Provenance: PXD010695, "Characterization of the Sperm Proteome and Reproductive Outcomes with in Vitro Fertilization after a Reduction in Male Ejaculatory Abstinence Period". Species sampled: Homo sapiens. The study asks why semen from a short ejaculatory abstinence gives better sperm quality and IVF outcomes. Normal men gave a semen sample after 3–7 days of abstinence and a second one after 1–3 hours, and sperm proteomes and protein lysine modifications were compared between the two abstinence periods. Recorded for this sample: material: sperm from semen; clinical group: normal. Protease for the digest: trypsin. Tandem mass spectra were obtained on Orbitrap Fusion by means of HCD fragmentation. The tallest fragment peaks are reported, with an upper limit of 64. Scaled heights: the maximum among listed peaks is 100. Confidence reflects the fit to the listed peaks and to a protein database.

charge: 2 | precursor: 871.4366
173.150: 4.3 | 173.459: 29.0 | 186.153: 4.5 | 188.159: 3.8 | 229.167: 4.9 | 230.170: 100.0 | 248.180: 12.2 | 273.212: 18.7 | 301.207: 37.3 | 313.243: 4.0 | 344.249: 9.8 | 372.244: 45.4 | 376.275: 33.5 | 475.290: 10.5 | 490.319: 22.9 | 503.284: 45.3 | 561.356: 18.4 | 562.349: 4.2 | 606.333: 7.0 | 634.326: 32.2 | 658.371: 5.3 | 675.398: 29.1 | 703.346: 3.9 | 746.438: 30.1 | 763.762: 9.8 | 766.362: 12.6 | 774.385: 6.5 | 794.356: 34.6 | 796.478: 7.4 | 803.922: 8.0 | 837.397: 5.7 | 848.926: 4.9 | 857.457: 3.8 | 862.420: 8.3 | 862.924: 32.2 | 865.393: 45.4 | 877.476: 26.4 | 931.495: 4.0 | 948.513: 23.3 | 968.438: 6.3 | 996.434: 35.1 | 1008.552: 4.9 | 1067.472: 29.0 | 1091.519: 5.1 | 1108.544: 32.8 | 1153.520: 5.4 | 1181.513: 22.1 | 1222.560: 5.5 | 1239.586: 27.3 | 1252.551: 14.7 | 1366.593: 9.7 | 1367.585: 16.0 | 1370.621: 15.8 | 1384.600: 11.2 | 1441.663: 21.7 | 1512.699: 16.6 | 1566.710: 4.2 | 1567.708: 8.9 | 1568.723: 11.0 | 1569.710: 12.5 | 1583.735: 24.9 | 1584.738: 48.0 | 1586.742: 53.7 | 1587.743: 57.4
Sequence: (tmt)-AAMMC(cam)AMANANK(tmt) (confidence 99%)
Bonds covered: 11 of 11
Residues whose order the peaks leave open: none
Peak identities: 230.170 -> intact tag; 372.244 -> b2; 865.393 -> b6; 503.284 -> b3; 301.207 -> b1; 996.434 -> b7; 794.356 -> b5; 376.275 -> y1; 1108.544 -> y8; 862.924 -> parent-NH3^2; 634.326 -> b4; 746.438 -> y5; 675.398 -> y4; 1067.472 -> b8; 1239.586 -> y9; 877.476 -> y6; 948.513 -> y7; 490.319 -> y2; 1181.513 -> b9; 1441.663 -> y11; 273.212 -> a1; 561.356 -> y3; 1367.585 -> b11 isotope; 1370.621 -> y10; 1252.551 -> b10; 766.362 -> a5; 475.290 -> a3; 344.249 -> a2; 1366.593 -> b11; 606.333 -> a4; 968.438 -> a7; 837.397 -> a6; 1222.560 -> y9-NH3; 1153.520 -> a9; 658.371 -> y4-NH3; 1091.519 -> y8-NH3; 931.495 -> y7-NH3